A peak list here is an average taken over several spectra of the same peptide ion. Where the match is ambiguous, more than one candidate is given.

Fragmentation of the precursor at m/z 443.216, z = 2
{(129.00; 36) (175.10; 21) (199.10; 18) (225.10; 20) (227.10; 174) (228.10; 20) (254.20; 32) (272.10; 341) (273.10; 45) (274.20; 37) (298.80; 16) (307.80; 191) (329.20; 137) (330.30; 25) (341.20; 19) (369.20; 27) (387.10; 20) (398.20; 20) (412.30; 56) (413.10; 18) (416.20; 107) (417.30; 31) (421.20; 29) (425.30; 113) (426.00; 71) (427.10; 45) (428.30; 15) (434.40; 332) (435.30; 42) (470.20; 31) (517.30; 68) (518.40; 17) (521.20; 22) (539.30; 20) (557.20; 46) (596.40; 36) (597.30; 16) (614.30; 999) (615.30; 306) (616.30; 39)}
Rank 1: C(pyrocam)KPTSPGR (99%)
Modified residues: cyclised carbamidomethylation on C1; Share of listed intensity explained: 81%; Bond coverage: 5 of 7; Protein: Large ribosomal subunit protein uL2 (rplB, P60422); Organism: Escherichia coli; Order not shown by the fragments: C1-K2, P6-G7
Identified fragments:
| m/z | ion |
|---|---|
| 175.10 | y1 |
| 329.20 | y3 |
| 416.20 | y4 |
| 517.30 | y5 |
| 614.30 | y6 |
| 307.80 | y6++ |
| 272.10 | b2 |
| 369.20 | b3 |
| 470.20 | b4 |
| 557.20 | b5 |
| 398.20 | y4-H2O |
| 596.40 | y6-H2O |
| 254.20 | b2-H2O |
| 539.30 | b5-H2O |
| 341.20 | a3 |
| 227.10 | b4-NH3++ or b4-H2O++ |
| 434.40 | parent-H2O++ |
| 417.30 | y4 iso1 |
| 518.40 | y5 iso1 |
| 615.30 | y6 iso1 |

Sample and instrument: Organism of origin: Escherichia coli. The technique used to fragment the peptides was CID. Low-resolution MS/MS; allow 0.5 m/z on fragment masses.